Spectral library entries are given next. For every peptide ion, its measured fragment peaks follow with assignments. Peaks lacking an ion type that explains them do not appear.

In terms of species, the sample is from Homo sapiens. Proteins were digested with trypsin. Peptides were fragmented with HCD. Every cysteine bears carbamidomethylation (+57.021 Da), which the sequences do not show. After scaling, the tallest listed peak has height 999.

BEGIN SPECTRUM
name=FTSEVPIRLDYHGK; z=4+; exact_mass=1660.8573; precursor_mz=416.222
- 120.081 999 (immonium F)
- 110.071 421 (immonium H)
- 549.806 249 (y9++)
- 189.087 156 (int(TS))
- 217.082 140 (int(SE))
- 595.355 140 (int(PIRLD))
- 221.128 136 (a2)
- 204.134 130 (y2)
- 599.338 89 (y10++)
- 136.075 72 (immonium Y)
- 201.123 67 (int(EV-CO))
- 758.414 66 (int(PIRLDY))
- 161.092 60 (int(TS-CO))
- 102.055 37 (immonium E)
- 129.102 35 (y1-H2O)
- 171.077 35 (int(TS-H2O))
- 130.086 34 (y1-NH3)
- 229.118 29 (int(EV))
- 249.123 25 (b2)
- 504.257 23 (y4)
- 199.071 23 (int(SE-H2O))
- 301.127 23 (int(YH))
- 195.088 22 (int(HG))
- 707.374 22 (y12++)
- 541.300 22 (y9-NH3++)
- 664.360 21 (y11++ 13C)
- 663.858 21 (y11++)
- 341.191 21 (y3)
- 501.275 20 (y8++)
- 147.112 17 (y1)
END SPECTRUM
Posterior probability: 0.99

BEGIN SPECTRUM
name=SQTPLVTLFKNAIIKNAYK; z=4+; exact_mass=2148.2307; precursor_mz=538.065
- 120.081 999 (immonium F)
- 611.703 819 (y16+++)
- 216.097 811 (b2)
- 762.448 766 (y13++)
- 811.984 610 (y14++)
- 645.388 446 (y17+++)
- 736.433 386 (y6)
- 129.102 380 (y1-H2O)
- 655.383 335 (y11++)
- 211.143 332 (int(PL))
- 623.349 320 (y5)
- 868.525 315 (y15++)
- 183.149 299 (int(PL-CO))
- 199.071 269 (b2-NH3)
- 136.076 243 (immonium Y)
- 711.924 230 (y12++)
- 1034.597 214 (y9)
- 312.191 197 (int(TPL))
- 317.145 175 (b3)
- 849.518 167 (y7)
- 581.848 165 (y10++)
- 495.253 142 (y4)
- 147.112 134 (y1)
- 199.107 134 (int(TP))
- 411.258 117 (int(TPLV))
- 130.086 116 (y1-NH3)
- 310.175 109 (y2)
- 310.211 108 (int(PLV))
- 920.552 104 (y8)
- 517.801 100 (y9++)
- 171.112 97 (int(TP-CO))
END SPECTRUM
Posterior probability: 0.99

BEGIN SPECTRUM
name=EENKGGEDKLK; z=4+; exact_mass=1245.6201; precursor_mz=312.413
- 129.102 999 (y1-H2O)
- 102.055 470 (a1)
- 147.113 443 (y1)
- 373.706 361 (y7++)
- 260.198 357 (y2)
- 130.087 327 (y1-NH3)
- 252.164 311 (y4++)
- 345.196 301 (y6++)
- 503.320 250 (y4)
- 241.082 206 (b2-H2O)
- 307.680 151 (y5-H2O++)
- 186.137 145 (y3-NH3++)
- 388.293 129 (y3)
- 194.650 121 (y3++)
- 244.129 114 (int(DK))
- 330.187 113 (y9+++)
- 437.754 89 (y8++)
- 159.076 88 (int(GE-CO))
- 242.187 74 (y2-H2O)
- 746.411 73 (y7)
- 486.258 67 (y9-NH3++)
- 364.701 64 (y7-H2O++)
- 632.365 63 (y5)
- 187.071 62 (int(GE))
- 292.172 60 (y8+++)
- 231.097 57 (a2)
END SPECTRUM
Posterior probability: 0.99